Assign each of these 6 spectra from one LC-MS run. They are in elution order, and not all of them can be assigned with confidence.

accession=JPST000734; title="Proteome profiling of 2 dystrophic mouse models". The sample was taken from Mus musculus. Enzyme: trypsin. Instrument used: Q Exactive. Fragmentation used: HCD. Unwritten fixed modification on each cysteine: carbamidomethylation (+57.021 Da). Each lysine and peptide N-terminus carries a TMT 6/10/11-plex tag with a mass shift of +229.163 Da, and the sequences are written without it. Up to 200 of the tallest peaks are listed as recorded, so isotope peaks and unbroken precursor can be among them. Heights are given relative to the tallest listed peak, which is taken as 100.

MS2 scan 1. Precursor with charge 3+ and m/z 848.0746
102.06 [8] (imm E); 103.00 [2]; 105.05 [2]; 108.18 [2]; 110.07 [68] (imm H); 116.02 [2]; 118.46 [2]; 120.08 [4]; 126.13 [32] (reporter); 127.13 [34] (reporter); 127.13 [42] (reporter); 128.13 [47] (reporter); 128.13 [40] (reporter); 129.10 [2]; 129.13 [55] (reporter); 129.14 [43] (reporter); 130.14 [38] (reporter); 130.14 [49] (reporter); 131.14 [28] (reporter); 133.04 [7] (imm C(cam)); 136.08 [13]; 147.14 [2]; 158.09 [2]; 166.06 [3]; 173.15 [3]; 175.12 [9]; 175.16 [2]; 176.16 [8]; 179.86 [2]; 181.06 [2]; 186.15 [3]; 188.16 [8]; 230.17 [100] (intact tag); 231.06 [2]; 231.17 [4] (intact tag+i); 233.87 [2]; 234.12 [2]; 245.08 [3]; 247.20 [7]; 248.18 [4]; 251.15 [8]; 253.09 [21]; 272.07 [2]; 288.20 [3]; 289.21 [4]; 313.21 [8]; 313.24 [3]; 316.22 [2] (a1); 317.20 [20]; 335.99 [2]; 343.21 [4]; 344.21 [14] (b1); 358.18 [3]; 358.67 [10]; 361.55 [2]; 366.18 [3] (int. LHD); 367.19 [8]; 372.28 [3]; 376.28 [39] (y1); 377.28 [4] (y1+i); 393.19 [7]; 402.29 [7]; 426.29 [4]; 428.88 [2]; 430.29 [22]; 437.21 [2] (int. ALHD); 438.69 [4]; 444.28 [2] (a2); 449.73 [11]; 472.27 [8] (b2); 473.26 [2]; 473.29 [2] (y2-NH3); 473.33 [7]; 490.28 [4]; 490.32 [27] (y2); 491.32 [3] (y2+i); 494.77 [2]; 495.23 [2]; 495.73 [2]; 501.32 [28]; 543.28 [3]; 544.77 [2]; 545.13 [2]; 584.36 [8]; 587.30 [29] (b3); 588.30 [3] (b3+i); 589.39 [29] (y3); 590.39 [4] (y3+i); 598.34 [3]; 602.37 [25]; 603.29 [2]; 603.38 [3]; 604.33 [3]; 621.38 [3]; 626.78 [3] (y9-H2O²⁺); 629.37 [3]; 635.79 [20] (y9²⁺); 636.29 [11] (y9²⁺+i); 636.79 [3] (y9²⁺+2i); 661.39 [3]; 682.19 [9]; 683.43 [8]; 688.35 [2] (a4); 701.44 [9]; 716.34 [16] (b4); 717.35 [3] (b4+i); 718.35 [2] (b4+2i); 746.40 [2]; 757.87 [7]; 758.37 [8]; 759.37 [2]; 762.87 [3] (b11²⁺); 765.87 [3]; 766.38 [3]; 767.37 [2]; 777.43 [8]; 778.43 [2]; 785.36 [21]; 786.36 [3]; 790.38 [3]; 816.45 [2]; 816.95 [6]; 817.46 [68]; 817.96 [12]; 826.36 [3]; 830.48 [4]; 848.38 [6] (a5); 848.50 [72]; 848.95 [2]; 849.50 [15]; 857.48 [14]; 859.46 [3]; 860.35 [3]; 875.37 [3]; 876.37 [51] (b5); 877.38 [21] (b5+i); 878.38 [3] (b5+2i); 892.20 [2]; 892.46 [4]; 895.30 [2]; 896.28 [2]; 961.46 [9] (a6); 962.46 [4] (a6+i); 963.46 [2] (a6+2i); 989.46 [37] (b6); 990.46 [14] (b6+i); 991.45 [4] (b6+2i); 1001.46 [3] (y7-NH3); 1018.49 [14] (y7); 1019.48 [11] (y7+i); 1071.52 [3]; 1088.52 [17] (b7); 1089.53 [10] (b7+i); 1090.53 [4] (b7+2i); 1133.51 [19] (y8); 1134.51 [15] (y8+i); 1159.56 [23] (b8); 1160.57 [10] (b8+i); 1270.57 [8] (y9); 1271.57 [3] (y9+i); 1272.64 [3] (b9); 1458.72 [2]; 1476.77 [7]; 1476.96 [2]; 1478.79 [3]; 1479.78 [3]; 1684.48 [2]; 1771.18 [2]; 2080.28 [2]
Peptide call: NQDECIVALHDCN(-nh3)GDVNK (medium, 70%) / something unlisted (very low, 30%)

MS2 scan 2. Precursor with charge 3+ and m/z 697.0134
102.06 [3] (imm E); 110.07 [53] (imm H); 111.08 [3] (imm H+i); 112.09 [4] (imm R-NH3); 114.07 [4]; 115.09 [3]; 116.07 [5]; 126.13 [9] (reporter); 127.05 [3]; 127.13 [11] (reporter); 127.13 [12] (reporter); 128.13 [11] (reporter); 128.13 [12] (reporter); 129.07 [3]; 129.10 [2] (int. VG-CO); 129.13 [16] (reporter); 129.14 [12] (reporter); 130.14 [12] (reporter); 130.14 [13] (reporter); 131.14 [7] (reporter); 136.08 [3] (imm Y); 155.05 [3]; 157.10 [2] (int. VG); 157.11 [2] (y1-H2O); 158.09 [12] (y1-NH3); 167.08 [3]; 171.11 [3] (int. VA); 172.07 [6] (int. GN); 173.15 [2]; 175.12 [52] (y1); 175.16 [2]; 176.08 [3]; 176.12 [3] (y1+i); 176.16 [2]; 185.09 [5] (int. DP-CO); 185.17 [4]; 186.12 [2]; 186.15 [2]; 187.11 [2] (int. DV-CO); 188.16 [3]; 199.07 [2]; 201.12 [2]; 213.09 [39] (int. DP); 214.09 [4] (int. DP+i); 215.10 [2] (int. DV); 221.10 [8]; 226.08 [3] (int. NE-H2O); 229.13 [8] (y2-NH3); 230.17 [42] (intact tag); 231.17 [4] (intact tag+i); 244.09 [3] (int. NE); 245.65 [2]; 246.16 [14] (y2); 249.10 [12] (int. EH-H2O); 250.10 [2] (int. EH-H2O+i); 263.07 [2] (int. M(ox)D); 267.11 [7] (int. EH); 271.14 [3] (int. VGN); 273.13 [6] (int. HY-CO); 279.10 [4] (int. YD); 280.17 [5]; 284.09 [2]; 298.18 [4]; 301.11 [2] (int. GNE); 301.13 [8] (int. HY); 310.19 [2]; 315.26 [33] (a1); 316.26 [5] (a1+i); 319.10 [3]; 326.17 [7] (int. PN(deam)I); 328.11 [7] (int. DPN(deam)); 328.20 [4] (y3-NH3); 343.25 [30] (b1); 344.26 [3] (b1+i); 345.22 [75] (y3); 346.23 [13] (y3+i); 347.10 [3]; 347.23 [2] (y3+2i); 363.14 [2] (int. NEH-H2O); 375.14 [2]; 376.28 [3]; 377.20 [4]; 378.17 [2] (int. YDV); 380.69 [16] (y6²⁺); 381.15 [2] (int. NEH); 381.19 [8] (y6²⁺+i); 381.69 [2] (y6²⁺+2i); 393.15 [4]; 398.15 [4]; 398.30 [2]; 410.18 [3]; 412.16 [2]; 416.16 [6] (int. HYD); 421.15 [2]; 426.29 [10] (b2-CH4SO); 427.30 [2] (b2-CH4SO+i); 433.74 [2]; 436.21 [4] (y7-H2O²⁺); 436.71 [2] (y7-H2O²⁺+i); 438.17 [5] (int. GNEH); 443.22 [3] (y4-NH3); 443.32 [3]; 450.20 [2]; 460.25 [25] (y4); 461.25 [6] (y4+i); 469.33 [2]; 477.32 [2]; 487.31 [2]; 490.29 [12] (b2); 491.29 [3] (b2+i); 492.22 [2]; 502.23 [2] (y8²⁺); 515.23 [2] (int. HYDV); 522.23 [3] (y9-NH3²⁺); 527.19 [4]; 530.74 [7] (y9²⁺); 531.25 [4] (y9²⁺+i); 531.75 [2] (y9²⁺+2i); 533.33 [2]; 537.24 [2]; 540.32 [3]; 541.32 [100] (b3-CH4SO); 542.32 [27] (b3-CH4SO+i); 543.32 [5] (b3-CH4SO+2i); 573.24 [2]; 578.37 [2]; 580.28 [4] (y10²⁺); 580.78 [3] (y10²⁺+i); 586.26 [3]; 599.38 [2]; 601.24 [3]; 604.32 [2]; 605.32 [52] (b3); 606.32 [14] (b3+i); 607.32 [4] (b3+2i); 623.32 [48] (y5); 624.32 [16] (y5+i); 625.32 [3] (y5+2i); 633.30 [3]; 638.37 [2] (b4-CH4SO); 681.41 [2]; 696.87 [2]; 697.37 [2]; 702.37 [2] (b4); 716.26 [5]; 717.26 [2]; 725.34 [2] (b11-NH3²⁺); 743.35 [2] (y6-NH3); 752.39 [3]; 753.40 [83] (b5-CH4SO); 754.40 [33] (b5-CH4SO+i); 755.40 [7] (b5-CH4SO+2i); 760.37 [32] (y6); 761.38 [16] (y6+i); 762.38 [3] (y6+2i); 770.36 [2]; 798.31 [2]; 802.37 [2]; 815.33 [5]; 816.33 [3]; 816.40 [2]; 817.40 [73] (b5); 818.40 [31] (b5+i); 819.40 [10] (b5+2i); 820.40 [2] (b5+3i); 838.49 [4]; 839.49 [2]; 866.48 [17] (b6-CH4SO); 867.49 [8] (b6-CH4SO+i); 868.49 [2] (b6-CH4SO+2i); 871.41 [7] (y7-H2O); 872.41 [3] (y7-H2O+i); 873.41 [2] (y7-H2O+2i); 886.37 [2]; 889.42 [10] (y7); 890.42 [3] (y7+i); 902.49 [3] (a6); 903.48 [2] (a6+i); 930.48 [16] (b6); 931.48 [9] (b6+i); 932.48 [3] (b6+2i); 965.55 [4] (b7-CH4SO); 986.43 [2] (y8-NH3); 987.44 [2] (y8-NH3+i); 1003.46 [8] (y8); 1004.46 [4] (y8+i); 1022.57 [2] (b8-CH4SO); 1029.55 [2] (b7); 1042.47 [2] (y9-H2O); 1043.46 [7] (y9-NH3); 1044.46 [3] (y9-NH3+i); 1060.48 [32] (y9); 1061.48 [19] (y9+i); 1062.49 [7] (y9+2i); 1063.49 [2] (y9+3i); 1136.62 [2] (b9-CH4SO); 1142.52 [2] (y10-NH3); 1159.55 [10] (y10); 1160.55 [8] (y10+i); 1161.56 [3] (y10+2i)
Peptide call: IM(ox)DPN(deam)IVGNEHYDVAR (high, 98%)
PTMs: oxidation on M2 and deamidation on N5
Theoretical neutral mass: 2088.0149 Da
Precursor mass error: +1.7 ppm
Bonds covered: 15 of 15
Order not shown by the fragments: none

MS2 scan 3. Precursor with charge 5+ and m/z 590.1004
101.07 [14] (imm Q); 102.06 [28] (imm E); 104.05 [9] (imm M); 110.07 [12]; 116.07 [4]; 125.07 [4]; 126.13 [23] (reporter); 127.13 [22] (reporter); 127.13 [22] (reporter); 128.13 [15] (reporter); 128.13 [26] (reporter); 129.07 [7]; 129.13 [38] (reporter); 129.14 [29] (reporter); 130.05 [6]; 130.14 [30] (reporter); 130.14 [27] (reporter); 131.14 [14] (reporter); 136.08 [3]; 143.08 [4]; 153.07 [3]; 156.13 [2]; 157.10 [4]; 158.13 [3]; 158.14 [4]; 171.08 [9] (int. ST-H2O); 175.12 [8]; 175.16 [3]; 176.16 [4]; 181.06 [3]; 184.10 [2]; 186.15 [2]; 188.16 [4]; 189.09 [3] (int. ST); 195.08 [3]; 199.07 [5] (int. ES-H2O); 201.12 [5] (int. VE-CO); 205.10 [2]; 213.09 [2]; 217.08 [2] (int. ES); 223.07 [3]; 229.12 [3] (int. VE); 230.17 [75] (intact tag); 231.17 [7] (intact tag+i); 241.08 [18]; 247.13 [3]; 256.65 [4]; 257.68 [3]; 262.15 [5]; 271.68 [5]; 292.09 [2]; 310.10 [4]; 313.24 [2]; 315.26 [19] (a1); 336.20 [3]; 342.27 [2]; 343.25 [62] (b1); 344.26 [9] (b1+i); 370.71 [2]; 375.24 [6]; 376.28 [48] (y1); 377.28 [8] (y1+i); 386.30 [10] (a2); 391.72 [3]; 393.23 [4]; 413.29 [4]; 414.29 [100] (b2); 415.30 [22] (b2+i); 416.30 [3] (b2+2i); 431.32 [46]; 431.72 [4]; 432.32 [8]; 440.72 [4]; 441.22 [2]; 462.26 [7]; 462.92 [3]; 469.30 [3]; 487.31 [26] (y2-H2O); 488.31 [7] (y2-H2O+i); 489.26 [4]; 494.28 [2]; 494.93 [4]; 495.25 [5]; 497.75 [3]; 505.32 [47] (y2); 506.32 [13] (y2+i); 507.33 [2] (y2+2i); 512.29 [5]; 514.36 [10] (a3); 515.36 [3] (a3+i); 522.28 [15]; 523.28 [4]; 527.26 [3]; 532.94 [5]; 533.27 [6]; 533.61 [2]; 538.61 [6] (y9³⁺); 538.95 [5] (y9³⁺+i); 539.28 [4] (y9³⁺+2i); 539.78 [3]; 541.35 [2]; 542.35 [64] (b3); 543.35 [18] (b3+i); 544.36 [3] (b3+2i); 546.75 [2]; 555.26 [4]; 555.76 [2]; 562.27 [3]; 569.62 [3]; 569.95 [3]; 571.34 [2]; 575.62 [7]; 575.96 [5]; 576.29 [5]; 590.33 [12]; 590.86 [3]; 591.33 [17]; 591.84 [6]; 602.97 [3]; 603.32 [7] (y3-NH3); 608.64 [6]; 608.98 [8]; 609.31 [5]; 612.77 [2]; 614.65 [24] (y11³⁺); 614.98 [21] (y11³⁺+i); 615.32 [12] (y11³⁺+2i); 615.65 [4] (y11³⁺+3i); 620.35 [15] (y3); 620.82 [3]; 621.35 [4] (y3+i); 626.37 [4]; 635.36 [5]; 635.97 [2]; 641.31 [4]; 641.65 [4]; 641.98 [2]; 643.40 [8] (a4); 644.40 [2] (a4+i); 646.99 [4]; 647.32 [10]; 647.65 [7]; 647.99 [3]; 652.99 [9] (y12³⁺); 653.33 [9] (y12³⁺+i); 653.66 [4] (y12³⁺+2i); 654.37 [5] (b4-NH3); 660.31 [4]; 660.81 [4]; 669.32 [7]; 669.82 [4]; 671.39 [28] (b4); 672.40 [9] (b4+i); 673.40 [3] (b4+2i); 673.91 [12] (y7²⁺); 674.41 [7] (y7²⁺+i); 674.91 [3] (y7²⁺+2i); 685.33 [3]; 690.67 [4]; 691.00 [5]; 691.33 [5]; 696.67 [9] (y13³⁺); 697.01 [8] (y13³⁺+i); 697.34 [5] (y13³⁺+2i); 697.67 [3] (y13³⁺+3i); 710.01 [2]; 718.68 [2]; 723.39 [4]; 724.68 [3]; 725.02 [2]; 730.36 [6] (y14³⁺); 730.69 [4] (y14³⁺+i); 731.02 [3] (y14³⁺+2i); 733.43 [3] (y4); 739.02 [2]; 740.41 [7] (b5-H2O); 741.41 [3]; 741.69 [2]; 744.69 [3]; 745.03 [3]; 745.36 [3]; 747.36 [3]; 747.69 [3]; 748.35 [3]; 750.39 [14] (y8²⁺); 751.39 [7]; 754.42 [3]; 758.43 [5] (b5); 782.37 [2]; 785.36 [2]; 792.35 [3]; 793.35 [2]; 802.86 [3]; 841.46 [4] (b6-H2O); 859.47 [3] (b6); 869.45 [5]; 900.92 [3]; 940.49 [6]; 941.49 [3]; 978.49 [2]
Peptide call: LAQESTMDVENDKQQLDEK with a calcium ion in place of two protons (+37.947 Da) (unlocalised) (fairly high, 90%)

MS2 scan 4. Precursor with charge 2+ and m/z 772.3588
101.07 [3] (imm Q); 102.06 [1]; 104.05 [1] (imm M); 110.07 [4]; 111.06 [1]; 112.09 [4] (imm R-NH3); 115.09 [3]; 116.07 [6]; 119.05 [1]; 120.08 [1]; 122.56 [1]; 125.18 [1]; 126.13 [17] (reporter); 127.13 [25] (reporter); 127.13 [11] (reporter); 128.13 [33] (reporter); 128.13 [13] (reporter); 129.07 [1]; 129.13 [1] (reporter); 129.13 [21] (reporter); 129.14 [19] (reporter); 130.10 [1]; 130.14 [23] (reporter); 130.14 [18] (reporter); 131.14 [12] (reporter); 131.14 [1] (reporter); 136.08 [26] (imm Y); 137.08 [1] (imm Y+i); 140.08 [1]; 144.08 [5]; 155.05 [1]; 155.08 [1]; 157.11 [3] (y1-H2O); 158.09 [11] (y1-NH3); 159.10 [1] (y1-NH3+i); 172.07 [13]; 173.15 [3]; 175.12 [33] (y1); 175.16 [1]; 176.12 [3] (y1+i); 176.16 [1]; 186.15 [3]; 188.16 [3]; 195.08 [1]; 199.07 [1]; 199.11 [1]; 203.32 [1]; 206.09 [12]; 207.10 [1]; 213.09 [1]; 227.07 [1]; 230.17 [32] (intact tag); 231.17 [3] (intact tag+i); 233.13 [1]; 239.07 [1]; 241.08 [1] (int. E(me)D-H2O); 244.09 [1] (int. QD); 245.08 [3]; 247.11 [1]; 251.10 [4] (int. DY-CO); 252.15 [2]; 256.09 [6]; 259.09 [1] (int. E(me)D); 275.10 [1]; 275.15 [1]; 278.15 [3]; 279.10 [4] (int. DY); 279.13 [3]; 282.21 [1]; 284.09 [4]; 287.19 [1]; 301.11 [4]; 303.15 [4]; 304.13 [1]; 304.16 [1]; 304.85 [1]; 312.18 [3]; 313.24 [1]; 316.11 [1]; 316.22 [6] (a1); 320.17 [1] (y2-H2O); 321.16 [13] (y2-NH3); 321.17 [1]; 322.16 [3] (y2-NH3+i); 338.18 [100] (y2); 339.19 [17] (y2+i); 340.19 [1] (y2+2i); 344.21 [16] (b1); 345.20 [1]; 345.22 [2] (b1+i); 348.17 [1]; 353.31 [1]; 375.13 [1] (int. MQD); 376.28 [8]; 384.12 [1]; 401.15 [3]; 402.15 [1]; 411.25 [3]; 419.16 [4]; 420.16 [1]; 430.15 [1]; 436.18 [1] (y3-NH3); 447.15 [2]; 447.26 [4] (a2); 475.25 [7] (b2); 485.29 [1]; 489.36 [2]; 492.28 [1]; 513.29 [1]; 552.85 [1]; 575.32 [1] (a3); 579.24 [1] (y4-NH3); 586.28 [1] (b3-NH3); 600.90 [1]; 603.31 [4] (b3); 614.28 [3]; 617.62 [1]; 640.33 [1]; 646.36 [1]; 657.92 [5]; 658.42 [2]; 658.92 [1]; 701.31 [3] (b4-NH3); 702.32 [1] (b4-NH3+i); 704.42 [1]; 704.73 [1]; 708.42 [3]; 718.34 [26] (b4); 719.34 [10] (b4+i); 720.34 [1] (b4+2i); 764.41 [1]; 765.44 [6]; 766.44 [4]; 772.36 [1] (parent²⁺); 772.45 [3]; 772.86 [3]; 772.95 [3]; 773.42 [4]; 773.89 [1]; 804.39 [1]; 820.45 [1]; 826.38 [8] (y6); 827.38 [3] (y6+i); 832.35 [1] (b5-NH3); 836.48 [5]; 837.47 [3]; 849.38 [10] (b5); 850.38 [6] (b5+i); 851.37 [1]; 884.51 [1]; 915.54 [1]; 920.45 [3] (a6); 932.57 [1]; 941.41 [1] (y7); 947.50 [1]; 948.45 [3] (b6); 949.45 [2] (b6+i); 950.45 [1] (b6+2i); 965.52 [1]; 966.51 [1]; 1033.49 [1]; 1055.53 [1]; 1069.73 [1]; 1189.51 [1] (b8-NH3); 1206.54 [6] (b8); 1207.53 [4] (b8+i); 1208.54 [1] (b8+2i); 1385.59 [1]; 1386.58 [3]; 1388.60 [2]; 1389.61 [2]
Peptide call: NMQDMVE(me)DYR (fairly high, 85%) / something unlisted (very low, 15%)
PTMs: methylation on E7
Theoretical neutral mass: 1542.7010 Da
Precursor mass error: +1.4 ppm
Bonds covered: 8 of 9
Order not shown by the fragments: E7-D8

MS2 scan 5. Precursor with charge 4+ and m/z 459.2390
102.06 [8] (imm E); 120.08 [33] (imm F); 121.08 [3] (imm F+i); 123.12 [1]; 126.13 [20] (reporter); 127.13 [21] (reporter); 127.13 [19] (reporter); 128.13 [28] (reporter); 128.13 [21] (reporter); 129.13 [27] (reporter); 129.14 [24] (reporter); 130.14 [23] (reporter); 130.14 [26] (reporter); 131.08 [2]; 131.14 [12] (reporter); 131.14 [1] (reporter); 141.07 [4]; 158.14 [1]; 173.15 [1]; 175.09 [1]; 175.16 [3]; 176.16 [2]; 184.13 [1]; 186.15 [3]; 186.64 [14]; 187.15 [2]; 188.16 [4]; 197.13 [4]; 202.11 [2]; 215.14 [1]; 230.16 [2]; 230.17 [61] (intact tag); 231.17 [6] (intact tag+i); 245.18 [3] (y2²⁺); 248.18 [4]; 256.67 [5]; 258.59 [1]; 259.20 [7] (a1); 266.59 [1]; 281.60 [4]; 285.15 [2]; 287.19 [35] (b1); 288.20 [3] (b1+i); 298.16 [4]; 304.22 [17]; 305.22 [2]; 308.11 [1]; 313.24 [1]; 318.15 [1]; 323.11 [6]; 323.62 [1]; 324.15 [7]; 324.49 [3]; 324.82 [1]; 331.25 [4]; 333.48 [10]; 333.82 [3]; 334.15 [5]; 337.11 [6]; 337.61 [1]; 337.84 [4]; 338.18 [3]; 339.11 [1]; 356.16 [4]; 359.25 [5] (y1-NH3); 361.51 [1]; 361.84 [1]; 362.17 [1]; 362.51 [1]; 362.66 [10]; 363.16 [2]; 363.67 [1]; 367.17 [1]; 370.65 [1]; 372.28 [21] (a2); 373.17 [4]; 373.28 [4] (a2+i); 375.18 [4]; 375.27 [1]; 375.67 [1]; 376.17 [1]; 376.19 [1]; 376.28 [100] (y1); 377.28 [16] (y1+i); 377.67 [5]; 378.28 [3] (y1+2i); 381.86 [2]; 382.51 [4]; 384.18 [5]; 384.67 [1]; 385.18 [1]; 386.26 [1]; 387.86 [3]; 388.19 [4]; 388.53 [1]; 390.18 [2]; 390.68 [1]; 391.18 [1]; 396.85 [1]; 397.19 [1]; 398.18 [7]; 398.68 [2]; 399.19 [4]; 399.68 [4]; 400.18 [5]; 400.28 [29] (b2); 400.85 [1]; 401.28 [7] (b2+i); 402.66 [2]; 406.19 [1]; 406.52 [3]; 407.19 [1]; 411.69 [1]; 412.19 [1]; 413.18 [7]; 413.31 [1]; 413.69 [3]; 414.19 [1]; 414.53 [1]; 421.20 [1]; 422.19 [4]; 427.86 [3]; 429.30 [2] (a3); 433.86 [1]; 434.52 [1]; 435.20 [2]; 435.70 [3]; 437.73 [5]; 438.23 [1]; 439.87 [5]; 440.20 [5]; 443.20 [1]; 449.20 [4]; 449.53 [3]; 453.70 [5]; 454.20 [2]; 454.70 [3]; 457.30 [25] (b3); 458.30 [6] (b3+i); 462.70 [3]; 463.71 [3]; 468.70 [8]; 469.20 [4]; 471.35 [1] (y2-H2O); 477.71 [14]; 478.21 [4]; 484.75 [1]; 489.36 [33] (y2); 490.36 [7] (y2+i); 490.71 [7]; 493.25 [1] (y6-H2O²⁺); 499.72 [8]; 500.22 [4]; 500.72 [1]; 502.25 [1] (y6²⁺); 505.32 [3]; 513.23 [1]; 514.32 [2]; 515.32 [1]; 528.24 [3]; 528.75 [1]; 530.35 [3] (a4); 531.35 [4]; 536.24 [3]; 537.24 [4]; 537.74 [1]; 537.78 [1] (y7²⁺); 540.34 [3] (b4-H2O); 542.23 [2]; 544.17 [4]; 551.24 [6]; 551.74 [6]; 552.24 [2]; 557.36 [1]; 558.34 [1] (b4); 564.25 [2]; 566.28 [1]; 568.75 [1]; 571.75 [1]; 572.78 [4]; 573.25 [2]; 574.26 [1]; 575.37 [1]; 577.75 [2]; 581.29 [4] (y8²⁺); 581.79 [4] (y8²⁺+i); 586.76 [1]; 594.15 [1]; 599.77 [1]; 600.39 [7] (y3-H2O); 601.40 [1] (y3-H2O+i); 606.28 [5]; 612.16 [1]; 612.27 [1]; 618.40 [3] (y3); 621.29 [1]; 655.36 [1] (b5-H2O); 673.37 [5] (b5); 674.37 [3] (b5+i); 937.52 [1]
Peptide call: GIGTDSAEFAELK, carrying a calcium ion in place of two protons (+37.947 Da) at an undetermined site (fairly high, 90%)

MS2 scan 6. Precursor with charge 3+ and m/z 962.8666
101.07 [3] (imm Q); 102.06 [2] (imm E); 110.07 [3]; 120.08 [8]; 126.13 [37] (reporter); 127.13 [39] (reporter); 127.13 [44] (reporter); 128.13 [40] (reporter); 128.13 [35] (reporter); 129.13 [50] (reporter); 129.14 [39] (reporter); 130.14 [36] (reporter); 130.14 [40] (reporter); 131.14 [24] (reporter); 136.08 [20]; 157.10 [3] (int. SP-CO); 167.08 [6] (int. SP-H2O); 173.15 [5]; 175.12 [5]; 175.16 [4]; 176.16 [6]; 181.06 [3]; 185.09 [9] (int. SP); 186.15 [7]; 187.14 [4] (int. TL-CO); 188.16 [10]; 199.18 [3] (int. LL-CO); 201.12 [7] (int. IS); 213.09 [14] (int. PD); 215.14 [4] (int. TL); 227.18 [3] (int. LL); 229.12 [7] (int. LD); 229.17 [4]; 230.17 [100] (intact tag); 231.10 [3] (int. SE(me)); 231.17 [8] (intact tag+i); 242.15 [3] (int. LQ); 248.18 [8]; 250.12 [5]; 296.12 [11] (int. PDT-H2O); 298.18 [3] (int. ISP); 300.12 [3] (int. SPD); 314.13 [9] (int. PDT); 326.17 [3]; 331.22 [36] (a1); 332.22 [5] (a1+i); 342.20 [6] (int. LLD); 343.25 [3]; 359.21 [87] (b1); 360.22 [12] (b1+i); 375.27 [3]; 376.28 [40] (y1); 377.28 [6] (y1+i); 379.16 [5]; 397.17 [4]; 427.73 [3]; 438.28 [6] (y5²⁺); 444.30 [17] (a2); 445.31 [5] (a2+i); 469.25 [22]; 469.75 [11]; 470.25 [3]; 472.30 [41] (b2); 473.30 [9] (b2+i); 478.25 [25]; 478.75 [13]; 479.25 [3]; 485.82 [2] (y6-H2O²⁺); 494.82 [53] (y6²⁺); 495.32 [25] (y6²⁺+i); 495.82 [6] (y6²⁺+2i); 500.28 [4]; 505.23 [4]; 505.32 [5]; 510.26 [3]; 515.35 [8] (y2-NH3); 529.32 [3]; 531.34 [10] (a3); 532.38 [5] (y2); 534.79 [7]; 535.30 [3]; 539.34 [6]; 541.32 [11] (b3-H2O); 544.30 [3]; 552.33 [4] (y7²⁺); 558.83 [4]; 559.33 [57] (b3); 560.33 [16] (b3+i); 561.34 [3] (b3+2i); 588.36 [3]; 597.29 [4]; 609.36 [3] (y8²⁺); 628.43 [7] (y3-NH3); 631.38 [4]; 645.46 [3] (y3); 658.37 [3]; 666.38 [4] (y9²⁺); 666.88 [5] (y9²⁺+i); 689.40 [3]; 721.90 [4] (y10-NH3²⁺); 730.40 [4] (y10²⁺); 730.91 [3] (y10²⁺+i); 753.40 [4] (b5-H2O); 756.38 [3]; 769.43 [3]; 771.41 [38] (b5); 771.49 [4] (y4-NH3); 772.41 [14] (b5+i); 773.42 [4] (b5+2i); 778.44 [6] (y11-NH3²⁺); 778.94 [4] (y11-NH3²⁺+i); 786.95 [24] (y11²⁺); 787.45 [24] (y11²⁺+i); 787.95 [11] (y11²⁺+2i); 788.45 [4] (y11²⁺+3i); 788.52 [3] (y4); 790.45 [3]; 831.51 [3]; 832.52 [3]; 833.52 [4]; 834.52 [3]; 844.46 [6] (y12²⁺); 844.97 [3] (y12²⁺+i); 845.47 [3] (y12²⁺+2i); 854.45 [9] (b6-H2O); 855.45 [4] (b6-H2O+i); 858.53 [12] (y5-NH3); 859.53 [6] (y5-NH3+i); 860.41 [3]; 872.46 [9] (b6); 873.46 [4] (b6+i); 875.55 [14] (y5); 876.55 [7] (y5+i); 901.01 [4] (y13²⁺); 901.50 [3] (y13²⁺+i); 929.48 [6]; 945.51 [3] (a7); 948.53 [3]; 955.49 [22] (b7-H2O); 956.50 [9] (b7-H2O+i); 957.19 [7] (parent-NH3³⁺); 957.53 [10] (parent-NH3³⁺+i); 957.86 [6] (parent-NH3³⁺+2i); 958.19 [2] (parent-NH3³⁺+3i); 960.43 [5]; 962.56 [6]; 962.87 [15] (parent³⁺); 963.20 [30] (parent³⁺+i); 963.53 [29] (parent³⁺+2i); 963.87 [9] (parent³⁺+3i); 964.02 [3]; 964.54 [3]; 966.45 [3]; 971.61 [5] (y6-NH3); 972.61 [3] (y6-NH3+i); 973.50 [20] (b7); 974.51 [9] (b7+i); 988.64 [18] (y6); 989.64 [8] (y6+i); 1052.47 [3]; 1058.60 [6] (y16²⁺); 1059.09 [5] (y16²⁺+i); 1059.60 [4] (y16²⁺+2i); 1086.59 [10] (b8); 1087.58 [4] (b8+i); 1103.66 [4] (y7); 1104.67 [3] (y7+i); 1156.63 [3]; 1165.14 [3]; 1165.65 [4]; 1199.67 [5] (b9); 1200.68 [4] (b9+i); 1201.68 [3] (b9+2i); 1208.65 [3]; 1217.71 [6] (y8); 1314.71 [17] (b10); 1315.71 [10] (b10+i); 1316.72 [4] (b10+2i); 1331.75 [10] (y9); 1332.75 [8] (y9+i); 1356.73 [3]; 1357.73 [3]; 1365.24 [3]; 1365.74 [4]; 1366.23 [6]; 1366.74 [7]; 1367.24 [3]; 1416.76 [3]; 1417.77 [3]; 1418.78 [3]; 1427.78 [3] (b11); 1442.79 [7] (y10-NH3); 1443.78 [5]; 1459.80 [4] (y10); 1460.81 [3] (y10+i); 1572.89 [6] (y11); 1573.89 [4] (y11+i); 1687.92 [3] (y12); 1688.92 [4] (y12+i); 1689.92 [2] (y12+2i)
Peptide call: EISPDTTLLDLQNNDISE(me)LRK (fairly high, 90%)
PTMs: methylation on E18
Theoretical neutral mass: 2885.5752 Da
Precursor mass error: +1.0 ppm
Bonds covered: 19 of 20
Order not shown by the fragments: P4-D5